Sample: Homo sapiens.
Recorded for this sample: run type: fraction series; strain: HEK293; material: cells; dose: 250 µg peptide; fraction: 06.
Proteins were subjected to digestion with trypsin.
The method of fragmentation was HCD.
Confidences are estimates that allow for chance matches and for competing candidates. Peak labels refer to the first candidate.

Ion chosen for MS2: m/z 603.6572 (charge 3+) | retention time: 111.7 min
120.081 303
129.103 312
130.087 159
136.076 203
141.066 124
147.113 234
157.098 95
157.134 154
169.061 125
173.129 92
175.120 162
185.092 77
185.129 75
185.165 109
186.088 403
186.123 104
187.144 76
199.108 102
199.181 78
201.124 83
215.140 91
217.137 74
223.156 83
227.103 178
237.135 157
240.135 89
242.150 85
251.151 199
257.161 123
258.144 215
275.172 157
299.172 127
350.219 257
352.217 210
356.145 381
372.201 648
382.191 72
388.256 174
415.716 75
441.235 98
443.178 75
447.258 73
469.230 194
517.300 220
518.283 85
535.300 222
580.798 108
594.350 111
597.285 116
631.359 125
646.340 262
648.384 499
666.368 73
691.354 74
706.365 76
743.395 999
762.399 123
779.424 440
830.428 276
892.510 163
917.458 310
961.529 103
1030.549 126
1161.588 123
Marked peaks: 129.103 is y1-H2O, 130.087 is y1-NH3, 147.113 is y1, 157.098 is internal SP-CO, 169.061 is b2-NH3, 173.129 is internal LS-CO, 185.092 is internal SP, 186.088 is b2, 199.108 is internal PE-CO, 201.124 is internal LS, 223.156 is internal HL-CO, 227.103 is internal PE, 237.135 is internal VH, 242.150 is internal IQ, 251.151 is internal HL, 257.161 is y2-H2O, 258.144 is y2-NH3, 275.172 is y2, 299.172 is b3, 350.219 is internal IVH, 356.145 is internal PEQ[+0.9840], 372.201 is y6 2+, 382.191 is internal HLM, 388.256 is y3, 415.716 is y7 2+, 443.178 is internal SPEQ[+0.9840], 469.230 is internal PEQ[+0.9840]I, 517.300 is y4, 535.300 is b5, 597.285 is internal PEQ[+0.9840]IQ, 631.359 is b6-NH3, 646.340 is y5, 648.384 is b6, 706.365 is y12 2+, 743.395 is y6, 762.399 is b7-NH3, 779.424 is b7, 830.428 is y7, 892.510 is b8, 917.458 is y8, 961.529 is b9-H2O, 1030.549 is y9, 1161.588 is y10
Candidate sequences:
* ANIVHLMLSSPEQ[+0.9840]IQK (prob. 99%)
Modified residues: deamidation on Q13 | Formula: C79H133N21O25S | Calculated monoisotopic mass: 1807.9502 Da | Precursor error: -0.2 ppm | From protein: Exportin-2 (CSE1L, P55060) | Observed mass: 1807.950 Da | Order not shown by the fragments: A1-N2